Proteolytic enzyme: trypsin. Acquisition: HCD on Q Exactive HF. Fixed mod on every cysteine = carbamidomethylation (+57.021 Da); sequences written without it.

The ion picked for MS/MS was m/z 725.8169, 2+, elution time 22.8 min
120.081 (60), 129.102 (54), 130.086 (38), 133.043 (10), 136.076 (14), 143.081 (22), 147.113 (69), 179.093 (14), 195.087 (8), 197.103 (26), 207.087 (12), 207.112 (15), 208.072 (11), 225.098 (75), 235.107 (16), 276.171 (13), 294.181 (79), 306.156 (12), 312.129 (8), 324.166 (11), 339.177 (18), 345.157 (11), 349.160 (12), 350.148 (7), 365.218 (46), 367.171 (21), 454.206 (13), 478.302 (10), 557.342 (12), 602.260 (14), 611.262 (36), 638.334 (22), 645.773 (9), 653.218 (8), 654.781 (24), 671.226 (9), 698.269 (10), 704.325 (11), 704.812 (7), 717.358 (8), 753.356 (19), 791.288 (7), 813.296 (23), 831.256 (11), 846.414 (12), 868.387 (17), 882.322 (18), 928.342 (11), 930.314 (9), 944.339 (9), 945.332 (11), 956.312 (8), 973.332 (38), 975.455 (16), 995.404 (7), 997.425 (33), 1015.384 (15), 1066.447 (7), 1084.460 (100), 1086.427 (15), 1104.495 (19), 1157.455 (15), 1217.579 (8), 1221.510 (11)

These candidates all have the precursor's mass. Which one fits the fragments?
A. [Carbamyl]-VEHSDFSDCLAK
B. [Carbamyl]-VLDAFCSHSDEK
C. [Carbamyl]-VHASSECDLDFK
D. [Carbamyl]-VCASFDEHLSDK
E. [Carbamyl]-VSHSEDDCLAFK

E, which is [Carbamyl]-VSHSEDDCLAFK. Ion types: b and y; matched: 3 for A, 3 for B, 5 for C, 3 for D and 20 for E.

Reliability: 90%
Peak annotations: 120.08 is immonium F; 129.10 is y(1)-H2O; 130.09 is y(1)-NH3; 133.04 is immonium C(cam); 143.08 is b(1); 147.11 is y(1); 197.10 is internal-SH-CO; 207.09 is internal-SH-H2O; 225.10 is internal-SH; 276.17 is y(2)-H2O; 294.18 is y(2); 312.13 is internal-SHS; 339.18 is a(3); 345.16 is internal-CLA; 349.16 is b(3)-H2O; 365.22 is y(3); 367.17 is b(3); 454.21 is b(4); 478.30 is y(4); 602.26 is y(10)-H2O++; 611.26 is y(10)++; 638.33 is y(5); 645.77 is y(11)-H2O++; 654.78 is y(11)++; 698.27 is b(6); 753.36 is y(6); 813.30 is b(7); 868.39 is y(7); 945.33 is a(8); 973.33 is b(8); 997.43 is y(8); 1066.45 is y(9)-H2O; 1084.46 is y(9); 1086.43 is b(9); 1157.46 is b(10); 1221.51 is y(10)